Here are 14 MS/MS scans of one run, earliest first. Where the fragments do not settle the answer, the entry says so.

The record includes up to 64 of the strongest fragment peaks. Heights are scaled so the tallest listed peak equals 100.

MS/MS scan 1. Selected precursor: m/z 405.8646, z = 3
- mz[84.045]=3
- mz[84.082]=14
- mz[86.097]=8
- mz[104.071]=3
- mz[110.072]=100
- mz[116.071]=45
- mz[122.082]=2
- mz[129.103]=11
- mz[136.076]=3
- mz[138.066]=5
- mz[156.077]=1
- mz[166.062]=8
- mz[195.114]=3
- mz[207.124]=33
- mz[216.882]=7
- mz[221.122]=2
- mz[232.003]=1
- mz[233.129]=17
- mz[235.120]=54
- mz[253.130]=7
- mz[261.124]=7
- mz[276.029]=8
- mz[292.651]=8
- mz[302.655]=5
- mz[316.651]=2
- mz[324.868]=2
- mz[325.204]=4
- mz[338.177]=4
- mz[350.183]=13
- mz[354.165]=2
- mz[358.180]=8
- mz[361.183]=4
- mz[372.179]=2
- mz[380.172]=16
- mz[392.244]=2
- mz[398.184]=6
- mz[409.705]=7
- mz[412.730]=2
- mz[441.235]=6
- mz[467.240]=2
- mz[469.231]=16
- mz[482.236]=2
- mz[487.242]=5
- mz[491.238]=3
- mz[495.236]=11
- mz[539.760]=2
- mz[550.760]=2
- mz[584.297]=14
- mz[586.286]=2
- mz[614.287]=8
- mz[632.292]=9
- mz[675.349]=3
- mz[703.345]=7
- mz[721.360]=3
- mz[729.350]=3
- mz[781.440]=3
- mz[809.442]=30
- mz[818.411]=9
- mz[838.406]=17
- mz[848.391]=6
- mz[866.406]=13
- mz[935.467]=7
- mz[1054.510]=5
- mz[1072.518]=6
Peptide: HPYPHPHPHP (0.99)
Chemical formula: C58H74N18O12 | Calculated mass: 1214.5734 Da | Stretches of unproven order: none
Explained peaks: 110.07 imm(H); 235.12 b2; 116.07 y1; 207.12 a2; 233.13 int. PY-CO; 380.17 b3-H2O; 469.23 y4-H2O; 584.30 y5; 350.18 y3; 866.41 b7; 495.24 b4; 818.41 y7; 632.29 b5; 614.29 b5-H2O; 358.18 int. PYP; 292.65 y5²⁺; 703.35 int. PHPHPH; 253.13 y2; 409.71 y7²⁺; 261.12 int. PY; 398.18 b3; 848.39 b7-H2O; 487.24 y4; 361.18 y6²⁺; 729.35 b6; 136.08 imm(Y); 721.36 y6; 491.24 y8²⁺; 467.24 a4; 372.18 int. HPH; 539.76 y9²⁺; 316.65 b5²⁺; 482.24 b8²⁺; 550.76 b9²⁺

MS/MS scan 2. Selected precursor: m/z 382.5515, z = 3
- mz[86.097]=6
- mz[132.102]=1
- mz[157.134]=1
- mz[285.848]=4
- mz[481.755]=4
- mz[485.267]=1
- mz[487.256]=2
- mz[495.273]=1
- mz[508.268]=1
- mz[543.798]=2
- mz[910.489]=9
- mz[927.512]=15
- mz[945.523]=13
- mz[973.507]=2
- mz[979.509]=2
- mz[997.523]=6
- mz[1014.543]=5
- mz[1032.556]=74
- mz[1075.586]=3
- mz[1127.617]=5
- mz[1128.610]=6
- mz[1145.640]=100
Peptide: no peptide assigned

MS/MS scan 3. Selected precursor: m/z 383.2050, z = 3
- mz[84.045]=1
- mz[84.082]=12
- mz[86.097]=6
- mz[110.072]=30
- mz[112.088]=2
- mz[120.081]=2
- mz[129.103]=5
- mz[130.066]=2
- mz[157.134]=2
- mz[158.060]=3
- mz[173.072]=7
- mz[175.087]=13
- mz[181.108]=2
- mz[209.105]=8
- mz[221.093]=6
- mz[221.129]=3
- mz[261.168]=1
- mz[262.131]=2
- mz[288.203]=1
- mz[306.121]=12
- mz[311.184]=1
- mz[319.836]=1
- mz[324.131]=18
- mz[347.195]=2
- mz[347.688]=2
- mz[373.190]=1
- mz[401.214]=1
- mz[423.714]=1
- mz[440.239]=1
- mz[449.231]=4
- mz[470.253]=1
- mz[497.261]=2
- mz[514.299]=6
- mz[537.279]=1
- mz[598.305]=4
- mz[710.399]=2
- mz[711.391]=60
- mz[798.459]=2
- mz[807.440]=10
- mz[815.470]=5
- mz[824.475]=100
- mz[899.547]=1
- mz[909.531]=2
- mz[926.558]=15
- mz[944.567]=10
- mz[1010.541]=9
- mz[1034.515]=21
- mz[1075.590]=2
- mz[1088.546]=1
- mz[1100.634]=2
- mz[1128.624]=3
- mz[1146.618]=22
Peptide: HADPGRPERL (0.99)
Chemical formula: C48H78N18O15 | Calculated mass: 1146.5894 Da | Stretches of unproven order: P4-R6, P7-E8, R9-L10
Explained peaks: 824.48 y7; 110.07 imm(H); 324.13 b3; 306.12 b3-H2O; 807.44 y7-NH3; 1010.54 y9; 209.11 b2; 514.30 y4; 86.10 imm(L/I); 181.11 a2; 710.40 y6-NH3; 497.26 y9-NH3²⁺; 112.09 imm(R-NH3); 311.18 int. PGR; 288.20 y2; 537.28 int. PGRPE; 470.25 y8²⁺; 84.05 imm(E-H2O)

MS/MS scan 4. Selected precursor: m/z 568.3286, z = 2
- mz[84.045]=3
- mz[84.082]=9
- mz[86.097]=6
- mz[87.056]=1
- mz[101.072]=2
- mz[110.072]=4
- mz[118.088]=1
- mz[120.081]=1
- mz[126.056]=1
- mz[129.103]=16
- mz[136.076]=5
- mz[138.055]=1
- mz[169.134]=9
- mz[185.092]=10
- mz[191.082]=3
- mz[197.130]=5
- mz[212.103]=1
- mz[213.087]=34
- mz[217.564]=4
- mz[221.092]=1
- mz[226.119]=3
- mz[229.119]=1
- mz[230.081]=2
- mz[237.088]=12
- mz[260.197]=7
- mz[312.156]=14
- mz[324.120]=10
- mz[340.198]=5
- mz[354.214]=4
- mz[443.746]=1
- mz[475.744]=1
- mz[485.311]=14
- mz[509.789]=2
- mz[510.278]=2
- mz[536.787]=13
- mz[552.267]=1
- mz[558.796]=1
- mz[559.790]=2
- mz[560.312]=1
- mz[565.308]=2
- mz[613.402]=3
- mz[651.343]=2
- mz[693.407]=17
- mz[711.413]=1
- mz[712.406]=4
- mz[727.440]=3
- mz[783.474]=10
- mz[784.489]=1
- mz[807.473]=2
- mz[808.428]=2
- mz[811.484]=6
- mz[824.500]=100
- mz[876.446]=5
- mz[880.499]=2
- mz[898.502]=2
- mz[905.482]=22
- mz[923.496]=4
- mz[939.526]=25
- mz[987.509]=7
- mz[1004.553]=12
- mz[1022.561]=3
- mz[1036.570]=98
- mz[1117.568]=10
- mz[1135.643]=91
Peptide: VPDPNKPQKL (0.99)
Chemical formula: C51H86N14O15 | Calculated mass: 1134.6397 Da | Stretches of unproven order: P7-Q8
Explained peaks: 824.50 y7; 1036.57 y9; 1135.64 precursor; 213.09 int. PD; 939.53 y8; 693.41 int. PNKPQK; 485.31 y4; 312.16 b3; 1004.55 b9; 185.09 int. PD-CO; 169.13 a2; 84.08 imm(K-NH3); 260.20 y2; 987.51 b9-NH3; 86.10 imm(L/I); 197.13 b2; 876.45 b8; 340.20 int. PNK; 354.21 int. KPQ; 727.44 y6; 226.12 int. PQ; 613.40 y5; 84.05 imm(Q-NH3); 101.07 imm(Q); 651.34 b6; 510.28 y9-NH3²⁺; 509.79 y9-H2O²⁺; 807.47 y7-NH3; 565.31 int. PNKPQ; 212.10 int. PN; 87.06 imm(N)

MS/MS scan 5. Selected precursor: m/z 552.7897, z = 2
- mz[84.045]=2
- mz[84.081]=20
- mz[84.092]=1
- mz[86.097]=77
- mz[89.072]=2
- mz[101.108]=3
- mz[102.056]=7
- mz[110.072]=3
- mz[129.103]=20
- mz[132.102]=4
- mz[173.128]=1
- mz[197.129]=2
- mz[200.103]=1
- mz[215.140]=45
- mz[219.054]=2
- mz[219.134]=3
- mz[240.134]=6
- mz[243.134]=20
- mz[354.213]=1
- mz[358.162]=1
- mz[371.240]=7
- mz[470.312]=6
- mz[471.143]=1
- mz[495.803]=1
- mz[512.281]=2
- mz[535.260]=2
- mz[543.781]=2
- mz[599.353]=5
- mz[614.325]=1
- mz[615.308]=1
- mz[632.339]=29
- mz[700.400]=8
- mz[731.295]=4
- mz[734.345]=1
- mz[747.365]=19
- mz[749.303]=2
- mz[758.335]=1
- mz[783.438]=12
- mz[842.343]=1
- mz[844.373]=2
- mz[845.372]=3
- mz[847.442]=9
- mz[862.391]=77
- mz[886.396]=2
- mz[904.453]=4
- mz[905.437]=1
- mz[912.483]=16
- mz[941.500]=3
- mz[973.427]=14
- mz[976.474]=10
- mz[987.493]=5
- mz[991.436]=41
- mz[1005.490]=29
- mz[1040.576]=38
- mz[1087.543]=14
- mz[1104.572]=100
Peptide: KEM[Oxidation]TEVPRV (0.90)
Chemical formula: C46H81N13O16S | Calculated mass: 1103.5645 Da | Stretches of unproven order: P7-R8
Explained peaks: 1104.57 precursor; 84.08 imm(K-NH3); 912.48 y8-CH4SO; 783.44 y7-CH4SO; 976.47 y8; 847.44 y7; 700.40 y6; 371.24 y3; 102.06 imm(E); 470.31 y4; 240.13 b2-H2O; 599.35 y5; 987.49 b8; 101.11 a1; 84.05 imm(E-H2O); 543.78 precursor-H2O²⁺; 734.35 b6; 354.21 y3-NH3
Looks chimeric with: LEDDERQSI, 2+, precursor 552.76. Ions: 132.10 y1; 219.13 y2; 243.13 b2; 358.16 b3; 632.34 y5; 747.37 y6; 758.34 b6; 862.39 y7; 886.40 b7; 973.43 b8; 991.44 y8

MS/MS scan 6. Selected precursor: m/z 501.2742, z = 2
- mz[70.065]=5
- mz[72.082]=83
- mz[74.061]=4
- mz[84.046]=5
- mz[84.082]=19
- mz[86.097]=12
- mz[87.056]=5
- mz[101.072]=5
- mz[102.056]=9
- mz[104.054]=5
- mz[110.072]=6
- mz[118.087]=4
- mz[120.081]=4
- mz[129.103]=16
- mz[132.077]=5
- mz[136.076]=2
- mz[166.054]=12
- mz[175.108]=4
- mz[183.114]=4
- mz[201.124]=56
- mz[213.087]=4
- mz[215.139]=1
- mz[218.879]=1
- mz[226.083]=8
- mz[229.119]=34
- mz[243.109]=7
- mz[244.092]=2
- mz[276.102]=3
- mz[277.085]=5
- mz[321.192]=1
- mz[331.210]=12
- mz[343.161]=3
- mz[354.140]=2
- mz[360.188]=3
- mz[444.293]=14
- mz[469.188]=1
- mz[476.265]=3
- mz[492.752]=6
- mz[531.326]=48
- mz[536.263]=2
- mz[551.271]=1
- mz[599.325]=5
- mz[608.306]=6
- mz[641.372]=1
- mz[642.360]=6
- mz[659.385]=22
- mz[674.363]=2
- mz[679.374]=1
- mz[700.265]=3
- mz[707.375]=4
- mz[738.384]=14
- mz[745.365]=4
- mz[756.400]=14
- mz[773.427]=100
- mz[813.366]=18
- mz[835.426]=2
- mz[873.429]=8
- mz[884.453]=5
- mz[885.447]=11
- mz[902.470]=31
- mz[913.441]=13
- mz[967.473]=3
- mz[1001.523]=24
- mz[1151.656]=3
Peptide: VENQSLRGV (0.99)
Chemical formula: C41H72N14O15 | Calculated mass: 1000.5302 Da | Stretches of unproven order: none
Explained peaks: 773.43 y7; 72.08 imm(V); 201.12 a2; 531.33 y5; 229.12 b2; 902.47 y8; 659.39 y6; 444.29 y4; 756.40 y7-NH3; 86.10 imm(L/I); 331.21 y3; 885.45 y8-NH3; 102.06 imm(E); 226.08 int. EN-H2O; 243.11 int. NQ; 642.36 y6-NH3; 84.05 imm(E-H2O); 87.06 imm(N); 884.45 b8; 101.07 imm(Q); 118.09 y1; 175.11 y2; 343.16 b3; 244.09 int. EN; 641.37 y6-H2O; 321.19 y6-H2O²⁺

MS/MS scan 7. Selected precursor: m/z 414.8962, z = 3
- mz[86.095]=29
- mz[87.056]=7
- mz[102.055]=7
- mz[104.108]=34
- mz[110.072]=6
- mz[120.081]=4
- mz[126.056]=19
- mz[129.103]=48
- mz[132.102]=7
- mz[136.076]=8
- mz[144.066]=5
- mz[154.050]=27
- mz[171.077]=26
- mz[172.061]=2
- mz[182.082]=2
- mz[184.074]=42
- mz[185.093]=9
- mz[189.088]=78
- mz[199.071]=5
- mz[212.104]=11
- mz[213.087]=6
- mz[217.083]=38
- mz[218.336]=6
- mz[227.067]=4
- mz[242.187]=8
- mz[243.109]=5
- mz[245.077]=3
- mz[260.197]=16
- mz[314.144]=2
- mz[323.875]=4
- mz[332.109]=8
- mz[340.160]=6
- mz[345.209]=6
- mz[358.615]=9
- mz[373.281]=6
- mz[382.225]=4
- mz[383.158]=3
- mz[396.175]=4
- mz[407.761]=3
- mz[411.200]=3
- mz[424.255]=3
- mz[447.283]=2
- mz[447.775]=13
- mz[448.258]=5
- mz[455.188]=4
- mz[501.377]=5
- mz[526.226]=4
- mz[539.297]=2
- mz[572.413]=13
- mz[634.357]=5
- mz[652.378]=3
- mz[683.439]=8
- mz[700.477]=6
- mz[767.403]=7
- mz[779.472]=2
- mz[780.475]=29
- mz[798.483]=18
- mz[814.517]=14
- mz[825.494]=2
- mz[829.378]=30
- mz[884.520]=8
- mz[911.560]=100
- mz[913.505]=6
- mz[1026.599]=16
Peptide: SEDPNQAKLKI (0.99)
Chemical formula: C53H91N15O19 | Calculated mass: 1241.6616 Da | Stretches of unproven order: S1-E2
Explained peaks: 911.56 y8; 189.09 a2; 217.08 b2; 86.10 imm(L/I); 260.20 y2; 1026.60 y9; 814.52 y7; 572.41 y5; 447.78 y8-NH3²⁺; 212.10 int. PN; 185.09 int. DP-CO; 242.19 y2-H2O; 332.11 b3; 683.44 y6-NH3; 102.06 imm(E); 87.06 imm(N); 132.10 y1; 340.16 int. PNQ; 373.28 y3; 213.09 int. DP; 700.48 y6; 501.38 y4; 199.07 b2-H2O; 243.11 int. NQ; 455.19 int. DPNQ; 227.07 int. ED-H2O; 652.38 int. PNQAKL; 245.08 int. ED; 407.76 y7²⁺; 411.20 int. PNQA; 314.14 int. NQA; 539.30 int. PNQAK

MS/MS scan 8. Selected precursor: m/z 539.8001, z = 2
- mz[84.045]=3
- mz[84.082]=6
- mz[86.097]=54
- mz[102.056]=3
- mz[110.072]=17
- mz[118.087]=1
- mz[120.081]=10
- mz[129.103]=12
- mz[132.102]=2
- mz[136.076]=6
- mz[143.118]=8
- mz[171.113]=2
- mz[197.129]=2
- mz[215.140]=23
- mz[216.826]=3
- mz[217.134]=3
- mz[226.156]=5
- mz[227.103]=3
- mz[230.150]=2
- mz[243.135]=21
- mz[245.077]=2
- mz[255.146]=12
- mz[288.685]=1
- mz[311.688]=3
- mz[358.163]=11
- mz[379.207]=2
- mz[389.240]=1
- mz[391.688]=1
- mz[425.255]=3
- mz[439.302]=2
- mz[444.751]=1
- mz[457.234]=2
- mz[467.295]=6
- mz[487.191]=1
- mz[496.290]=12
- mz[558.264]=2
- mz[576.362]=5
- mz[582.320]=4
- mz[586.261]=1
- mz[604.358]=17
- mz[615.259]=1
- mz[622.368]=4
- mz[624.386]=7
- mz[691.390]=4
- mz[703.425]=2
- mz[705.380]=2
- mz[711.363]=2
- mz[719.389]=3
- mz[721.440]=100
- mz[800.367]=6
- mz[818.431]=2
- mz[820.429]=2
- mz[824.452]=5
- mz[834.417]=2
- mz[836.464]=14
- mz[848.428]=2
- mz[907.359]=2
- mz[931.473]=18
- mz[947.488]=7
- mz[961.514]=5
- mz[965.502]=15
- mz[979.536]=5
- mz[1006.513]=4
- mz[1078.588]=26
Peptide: IEDPKAGLHV (0.99)
Chemical formula: C48H79N13O15 | Calculated mass: 1077.5819 Da | Stretches of unproven order: none
Explained peaks: 721.44 y7; 86.10 imm(L/I); 1078.59 precursor; 215.14 a2; 243.14 b2; 110.07 imm(H); 604.36 int. PKAGLH; 965.50 y9; 836.46 y8; 255.15 y2; 496.29 y5; 358.16 b3; 143.12 int. GL-CO; 947.49 y9-H2O; 624.39 y6; 84.08 imm(K-NH3); 824.45 b8; 961.51 b9; 226.16 int. PK; 102.06 imm(E); 425.26 y4; 84.05 imm(E-H2O); 171.11 int. GL; 711.36 b7; 245.08 int. ED; 118.09 y1

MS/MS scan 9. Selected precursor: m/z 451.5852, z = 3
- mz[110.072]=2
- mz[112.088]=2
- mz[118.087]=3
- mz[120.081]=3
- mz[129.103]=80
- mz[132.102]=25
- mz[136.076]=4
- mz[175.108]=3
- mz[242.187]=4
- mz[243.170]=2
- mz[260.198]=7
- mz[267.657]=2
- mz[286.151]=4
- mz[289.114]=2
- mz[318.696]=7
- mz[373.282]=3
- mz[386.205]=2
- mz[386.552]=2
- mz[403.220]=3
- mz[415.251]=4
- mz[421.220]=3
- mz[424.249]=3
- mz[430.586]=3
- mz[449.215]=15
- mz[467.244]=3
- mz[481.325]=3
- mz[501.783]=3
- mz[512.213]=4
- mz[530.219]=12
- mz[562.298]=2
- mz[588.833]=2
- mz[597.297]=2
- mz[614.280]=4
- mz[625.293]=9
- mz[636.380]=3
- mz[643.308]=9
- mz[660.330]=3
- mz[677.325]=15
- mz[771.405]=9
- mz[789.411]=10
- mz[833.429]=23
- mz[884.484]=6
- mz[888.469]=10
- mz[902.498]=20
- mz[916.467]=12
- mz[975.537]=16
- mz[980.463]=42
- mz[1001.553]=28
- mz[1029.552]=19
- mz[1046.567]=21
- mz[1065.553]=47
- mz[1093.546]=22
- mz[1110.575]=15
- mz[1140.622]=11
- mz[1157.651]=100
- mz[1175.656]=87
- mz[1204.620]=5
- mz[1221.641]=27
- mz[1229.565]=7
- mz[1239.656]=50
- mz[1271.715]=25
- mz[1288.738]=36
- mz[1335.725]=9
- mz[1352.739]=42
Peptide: REYIDRM[Oxidation]IKI (0.99)
Chemical formula: C59H101N17O17S | Calculated mass: 1351.7282 Da | Stretches of unproven order: R1-E2
Explained peaks: 1157.65 b9-CH4SO; 1065.55 a8; 1352.74 precursor; 980.46 b7; 1221.64 b9; 132.10 y1; 833.43 b6; 1093.55 b8; 1029.55 b8-CH4SO; 449.22 b3; 677.33 b5; 916.47 b7-CH4SO; 260.20 y2; 1204.62 b9-NH3; 136.08 imm(Y); 242.19 y2-H2O; 286.15 b2; 373.28 y3; 421.22 a3; 562.30 b4; 243.17 y2-NH3; 112.09 imm(R-NH3)

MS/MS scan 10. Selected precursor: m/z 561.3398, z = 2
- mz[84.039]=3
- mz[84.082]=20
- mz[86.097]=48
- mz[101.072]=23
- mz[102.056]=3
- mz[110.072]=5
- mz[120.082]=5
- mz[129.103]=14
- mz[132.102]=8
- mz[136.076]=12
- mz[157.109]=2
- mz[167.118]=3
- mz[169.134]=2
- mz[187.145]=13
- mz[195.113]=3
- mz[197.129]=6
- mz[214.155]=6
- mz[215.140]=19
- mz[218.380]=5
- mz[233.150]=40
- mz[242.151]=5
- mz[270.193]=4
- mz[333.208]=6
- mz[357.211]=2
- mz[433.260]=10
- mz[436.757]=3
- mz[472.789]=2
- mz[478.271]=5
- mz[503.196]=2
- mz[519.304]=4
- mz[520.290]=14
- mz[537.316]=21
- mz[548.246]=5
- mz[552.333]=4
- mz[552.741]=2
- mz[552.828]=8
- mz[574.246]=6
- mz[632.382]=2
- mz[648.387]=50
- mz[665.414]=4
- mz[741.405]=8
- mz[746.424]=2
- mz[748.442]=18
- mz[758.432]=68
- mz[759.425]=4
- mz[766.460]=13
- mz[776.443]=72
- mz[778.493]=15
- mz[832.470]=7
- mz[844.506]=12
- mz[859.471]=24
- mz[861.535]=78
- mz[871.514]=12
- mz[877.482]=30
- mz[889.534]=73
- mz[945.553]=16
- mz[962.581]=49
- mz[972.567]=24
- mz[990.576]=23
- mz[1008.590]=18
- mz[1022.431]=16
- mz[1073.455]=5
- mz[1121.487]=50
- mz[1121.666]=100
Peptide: RLYSKQITI (0.99)
Chemical formula: C51H88N14O14 | Calculated mass: 1120.6604 Da | Stretches of unproven order: R1-L2
Explained peaks: 1121.67 precursor; 861.54 a7; 889.53 b7; 776.44 b6; 758.43 b6-H2O; 648.39 b5; 962.58 a8; 86.10 imm(L/I); 233.15 y2; 972.57 b8-H2O; 990.58 b8; 101.07 imm(Q); 84.08 imm(K-NH3); 215.14 y2-H2O; 520.29 b4; 871.51 b7-H2O; 136.08 imm(Y); 433.26 b3; 552.83 precursor-NH3²⁺; 132.10 y1; 214.16 int. QI-CO; 242.15 int. QI; 270.19 b2; 552.33 precursor-H2O²⁺; 436.76 b7-NH3²⁺

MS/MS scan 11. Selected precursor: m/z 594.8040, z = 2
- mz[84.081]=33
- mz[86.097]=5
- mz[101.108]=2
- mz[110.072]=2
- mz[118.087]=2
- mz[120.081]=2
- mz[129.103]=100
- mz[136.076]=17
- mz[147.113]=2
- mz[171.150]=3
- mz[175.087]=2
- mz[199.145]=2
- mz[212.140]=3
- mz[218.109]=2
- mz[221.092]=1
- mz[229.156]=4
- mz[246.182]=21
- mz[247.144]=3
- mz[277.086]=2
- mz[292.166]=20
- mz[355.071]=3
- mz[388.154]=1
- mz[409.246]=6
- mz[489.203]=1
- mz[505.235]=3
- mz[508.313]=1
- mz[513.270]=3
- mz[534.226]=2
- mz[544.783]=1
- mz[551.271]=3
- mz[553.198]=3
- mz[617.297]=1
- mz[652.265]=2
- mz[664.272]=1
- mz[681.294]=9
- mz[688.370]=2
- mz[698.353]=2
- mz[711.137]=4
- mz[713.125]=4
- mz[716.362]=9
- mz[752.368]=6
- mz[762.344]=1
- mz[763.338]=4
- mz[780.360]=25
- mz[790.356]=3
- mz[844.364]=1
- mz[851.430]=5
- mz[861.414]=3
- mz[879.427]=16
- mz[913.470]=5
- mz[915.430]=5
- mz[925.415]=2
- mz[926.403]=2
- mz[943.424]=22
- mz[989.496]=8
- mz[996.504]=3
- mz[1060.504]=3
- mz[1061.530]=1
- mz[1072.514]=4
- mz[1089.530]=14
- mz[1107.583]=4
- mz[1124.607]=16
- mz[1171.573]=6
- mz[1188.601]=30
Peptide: KM[Oxidation]EEFVYKV (0.99)
Chemical formula: C55H85N11O16S | Calculated mass: 1187.5896 Da | Stretches of unproven order: none
Explained peaks: 84.08 imm(K-NH3); 1188.60 precursor; 780.36 b6; 943.42 b7; 246.18 y2; 136.08 imm(Y); 879.43 b7-CH4SO; 716.36 b6-CH4SO; 681.29 b5; 409.25 y3; 752.37 a6; 915.43 a7; 913.47 y7; 229.16 y2-NH3; 763.34 b6-NH3; 1060.50 y8; 212.14 b2-CH4SO; 996.50 y8-CH4SO; 553.20 int. M[Oxidation]EEF; 101.11 a1; 120.08 imm(F); 118.09 y1; 926.40 b7-NH3; 925.42 b7-H2O; 534.23 b4; 762.34 b6-H2O; 617.30 b5-CH4SO; 664.27 b5-NH3; 508.31 y4; 388.15 b3-NH3

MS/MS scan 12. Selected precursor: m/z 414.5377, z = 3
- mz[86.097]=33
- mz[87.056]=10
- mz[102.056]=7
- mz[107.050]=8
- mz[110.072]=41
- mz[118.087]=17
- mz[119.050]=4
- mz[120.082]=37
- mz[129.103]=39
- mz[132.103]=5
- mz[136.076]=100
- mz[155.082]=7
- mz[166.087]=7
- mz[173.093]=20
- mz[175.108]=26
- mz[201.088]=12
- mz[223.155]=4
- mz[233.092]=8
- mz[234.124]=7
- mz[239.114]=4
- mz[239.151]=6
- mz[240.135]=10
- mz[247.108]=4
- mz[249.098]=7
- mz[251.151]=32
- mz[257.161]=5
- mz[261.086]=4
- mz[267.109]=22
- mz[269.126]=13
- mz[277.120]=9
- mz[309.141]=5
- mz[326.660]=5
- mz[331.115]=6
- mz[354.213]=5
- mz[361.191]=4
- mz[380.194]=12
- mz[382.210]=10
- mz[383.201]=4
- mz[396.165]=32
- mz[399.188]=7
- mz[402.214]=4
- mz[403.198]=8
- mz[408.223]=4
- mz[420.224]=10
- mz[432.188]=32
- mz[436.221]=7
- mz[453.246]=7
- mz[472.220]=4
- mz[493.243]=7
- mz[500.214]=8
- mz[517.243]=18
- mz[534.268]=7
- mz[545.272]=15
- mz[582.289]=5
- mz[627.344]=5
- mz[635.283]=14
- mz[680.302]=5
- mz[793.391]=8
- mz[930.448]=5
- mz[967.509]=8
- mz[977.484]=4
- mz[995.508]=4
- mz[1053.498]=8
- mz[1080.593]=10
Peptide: KQYNYLHEF (0.99)
Chemical formula: C59H80N14O16 | Calculated mass: 1240.5877 Da | Stretches of unproven order: K1-Q2, H7-E8
Explained peaks: 136.08 imm(Y); 110.07 imm(H); 120.08 imm(F); 86.10 imm(L/I); 432.19 y3; 251.15 int. LH; 267.11 int. HE; 517.24 b4-NH3; 545.27 y4; 380.19 int. LHE; 420.22 b3; 87.06 imm(N); 240.14 b2-NH3; 277.12 y2-H2O; 793.39 b6-NH3; 403.20 b3-NH3; 102.06 imm(E); 249.10 int. HE-H2O; 166.09 y1; 534.27 b4; 239.15 b2-H2O; 930.45 b7-NH3; 680.30 b5-NH3; 257.16 b2; 239.11 int. HE-CO; 223.16 int. LH-CO; 402.21 b3-H2O

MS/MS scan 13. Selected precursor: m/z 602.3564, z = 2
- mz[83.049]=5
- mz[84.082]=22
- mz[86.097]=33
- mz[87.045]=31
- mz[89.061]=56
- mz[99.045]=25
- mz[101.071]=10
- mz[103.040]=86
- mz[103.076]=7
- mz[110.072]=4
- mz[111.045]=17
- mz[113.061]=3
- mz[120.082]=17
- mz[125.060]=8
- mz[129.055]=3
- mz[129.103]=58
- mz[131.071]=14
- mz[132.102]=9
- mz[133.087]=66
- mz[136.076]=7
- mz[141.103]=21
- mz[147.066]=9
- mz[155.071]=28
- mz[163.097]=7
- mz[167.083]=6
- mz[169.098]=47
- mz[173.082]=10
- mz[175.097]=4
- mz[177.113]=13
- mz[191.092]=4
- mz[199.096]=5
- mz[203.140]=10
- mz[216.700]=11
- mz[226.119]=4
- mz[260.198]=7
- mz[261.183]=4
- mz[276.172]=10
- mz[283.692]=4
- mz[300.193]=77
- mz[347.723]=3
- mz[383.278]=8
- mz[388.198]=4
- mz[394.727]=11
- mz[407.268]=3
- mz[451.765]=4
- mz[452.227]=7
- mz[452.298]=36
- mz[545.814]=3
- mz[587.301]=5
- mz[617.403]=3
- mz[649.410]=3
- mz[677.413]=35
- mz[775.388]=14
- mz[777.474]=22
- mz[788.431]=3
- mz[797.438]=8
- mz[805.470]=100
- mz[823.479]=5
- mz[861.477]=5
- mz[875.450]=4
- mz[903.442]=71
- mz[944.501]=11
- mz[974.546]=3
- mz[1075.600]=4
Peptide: KTIDEPIFKI (0.90)
Chemical formula: C57H94N12O16 | Calculated mass: 1202.6911 Da | Stretches of unproven order: D4-E5, P6-I7
Explained peaks: 86.10 imm(L/I); 84.08 imm(K-NH3); 120.08 imm(F); 944.50 b8; 132.10 y1; 797.44 b7; 260.20 y2; 861.48 y7; 587.30 b5; 1075.60 y9; 407.27 y3; 617.40 y5; 974.55 y8

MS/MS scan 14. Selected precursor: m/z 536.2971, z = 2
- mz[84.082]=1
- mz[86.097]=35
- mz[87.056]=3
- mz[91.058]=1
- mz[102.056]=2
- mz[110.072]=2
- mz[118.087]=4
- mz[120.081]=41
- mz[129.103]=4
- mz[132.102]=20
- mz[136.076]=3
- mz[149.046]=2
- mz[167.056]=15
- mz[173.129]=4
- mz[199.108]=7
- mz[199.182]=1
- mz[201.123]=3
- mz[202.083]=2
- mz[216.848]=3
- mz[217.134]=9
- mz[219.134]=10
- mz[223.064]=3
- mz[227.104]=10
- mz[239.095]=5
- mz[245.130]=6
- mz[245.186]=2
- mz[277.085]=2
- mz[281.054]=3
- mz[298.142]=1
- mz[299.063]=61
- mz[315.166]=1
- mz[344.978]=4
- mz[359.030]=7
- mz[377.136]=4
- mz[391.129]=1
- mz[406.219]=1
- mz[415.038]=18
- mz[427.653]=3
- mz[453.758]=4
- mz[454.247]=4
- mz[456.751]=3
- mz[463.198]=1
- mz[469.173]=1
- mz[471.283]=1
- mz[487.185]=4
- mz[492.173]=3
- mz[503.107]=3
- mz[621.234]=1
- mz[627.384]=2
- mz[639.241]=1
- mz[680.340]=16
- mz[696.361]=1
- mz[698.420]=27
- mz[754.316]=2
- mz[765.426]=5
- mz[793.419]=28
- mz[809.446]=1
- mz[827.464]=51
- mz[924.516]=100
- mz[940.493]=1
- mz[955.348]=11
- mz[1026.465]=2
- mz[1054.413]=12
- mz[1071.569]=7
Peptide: FPEARPELL (0.99)
Chemical formula: C50H78N12O14 | Calculated mass: 1070.5760 Da | Stretches of unproven order: P6-E7
Explained peaks: 924.52 y8; 827.46 y7; 120.08 imm(F); 86.10 imm(L/I); 698.42 y6; 132.10 y1; 680.34 int. PEARPE; 227.10 int. PE; 217.13 a2; 199.11 int. PE-CO; 245.13 b2; 454.25 y8-NH3²⁺; 453.76 y8-H2O²⁺; 245.19 y2; 627.38 y5; 102.06 imm(E); 940.49 b8; 298.14 int. PEA; 809.45 y7-H2O; 471.28 y4

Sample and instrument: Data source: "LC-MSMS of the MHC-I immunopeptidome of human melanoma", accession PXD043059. The origin of the sample is Homo sapiens. The samples were not digested with a protease. The peptides were measured on orbitrap.